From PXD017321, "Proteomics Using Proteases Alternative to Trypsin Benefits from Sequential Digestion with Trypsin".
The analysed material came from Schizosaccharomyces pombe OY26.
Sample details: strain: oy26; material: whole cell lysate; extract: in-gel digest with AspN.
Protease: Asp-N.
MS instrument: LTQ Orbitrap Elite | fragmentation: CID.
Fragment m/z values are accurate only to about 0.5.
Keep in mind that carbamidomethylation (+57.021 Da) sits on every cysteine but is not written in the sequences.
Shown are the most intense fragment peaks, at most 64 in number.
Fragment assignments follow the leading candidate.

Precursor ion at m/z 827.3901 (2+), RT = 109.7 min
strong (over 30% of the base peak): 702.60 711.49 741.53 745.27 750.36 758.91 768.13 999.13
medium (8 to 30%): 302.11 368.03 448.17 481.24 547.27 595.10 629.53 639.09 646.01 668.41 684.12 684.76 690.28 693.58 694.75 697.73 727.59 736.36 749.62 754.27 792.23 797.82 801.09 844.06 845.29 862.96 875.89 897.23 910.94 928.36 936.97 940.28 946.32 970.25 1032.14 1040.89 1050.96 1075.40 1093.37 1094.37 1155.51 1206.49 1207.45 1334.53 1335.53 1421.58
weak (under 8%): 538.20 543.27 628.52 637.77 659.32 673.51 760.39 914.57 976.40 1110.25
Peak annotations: 448.17 = y4, 368.03 = b3 +DHD, 481.24 = b4 +I, 538.20 = b5 +G, 595.10 = b6 +G, 845.29 = b8 +YS, 946.32 = b9 +T, 1093.37 = b10 +F, 1206.49 = b11 +L, 1334.53 = b12 +Q, 1421.58 = b13 +S, 711.49 = b13^2, 768.13 = b14^2 +L, 302.11 = y3-18, 543.27 = y5-18, 690.28 = y6-18, 1155.51 = y11-18, 928.36 = b9-18, 1075.40 = b10-18, 1094.37 = b10 M+1, 1207.45 = b11 M+1, 1335.53 = b12 M+1
Top hit: DHDIGGYSTFLQSLT
Certainty: near certain
Modified residues: none; Chemical formula: C73H108N18O26; Calculated mass: 1652.7682 Da; Precursor mass error: -1.6 ppm; Explained intensity: 31%; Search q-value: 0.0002; From protein: Dolichyl-diphosphooligosaccharide--protein glycosyltransferase subunit wbp1 (wbp1, O59866); Protein's organism: Schizosaccharomyces pombe; Order taken from the database: D1-D3, Y7-S8